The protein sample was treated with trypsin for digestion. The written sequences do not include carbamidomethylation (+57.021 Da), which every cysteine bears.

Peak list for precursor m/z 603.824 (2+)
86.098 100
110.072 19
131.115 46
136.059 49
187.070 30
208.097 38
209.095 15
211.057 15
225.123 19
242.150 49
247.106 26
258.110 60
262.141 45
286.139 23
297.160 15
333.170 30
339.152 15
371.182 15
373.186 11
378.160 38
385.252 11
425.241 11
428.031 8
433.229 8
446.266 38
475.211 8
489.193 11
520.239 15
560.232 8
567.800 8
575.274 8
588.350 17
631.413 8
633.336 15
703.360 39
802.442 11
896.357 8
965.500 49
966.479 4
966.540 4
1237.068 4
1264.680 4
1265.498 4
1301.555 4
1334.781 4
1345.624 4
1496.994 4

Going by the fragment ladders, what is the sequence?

The precursor m/z of 603.824 at charge 2+ translates to a neutral mass of 1205.633 Da.

y series read C-terminus first; origin at water plus a proton (19.018):
y2 262.141: +243.123 = a gap that may be D + K, or R + S (this step gives no order)
y3 333.170: +71.029 = A
y4 446.266: +113.096 = L/I
y6 588.350: +142.084 = a gap consistent with A + A
y7 703.360: +115.010 = D
y8 802.442: +99.082 = V
y9 965.500: +163.058 = Y
From: last y ion; to: whole peptide (MH+); difference: 241.14 = a gap that may be L/I + Q (this step gives no order)

The steps fix (241.14 Da)YVD(142.084 Da)LA(243.123 Da), where a mass stands for residues that they leave open. L stands for leucine or isoleucine, which have the same mass.

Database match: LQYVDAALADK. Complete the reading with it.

The gap of 241.14 is LQ, calculated 241.143.
The gap of 142.084 is AA, calculated 142.074.
The gap of 243.123 is DK, calculated 243.122.
Its calculated mass is 1205.629 Da, and the precursor gives 1205.633.

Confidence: 99%
Assigned peaks: 262.141 [y2], 333.170 [y3], 446.266 [y4], 588.350 [y6], 703.360 [y7], 802.442 [y8], 965.500 [y9], 242.150 [b2], 225.123 [b2-NH3], 187.070 [internal DA], 258.110 [internal DAA], 286.139 [internal VDA], 86.098 [L/I immonium]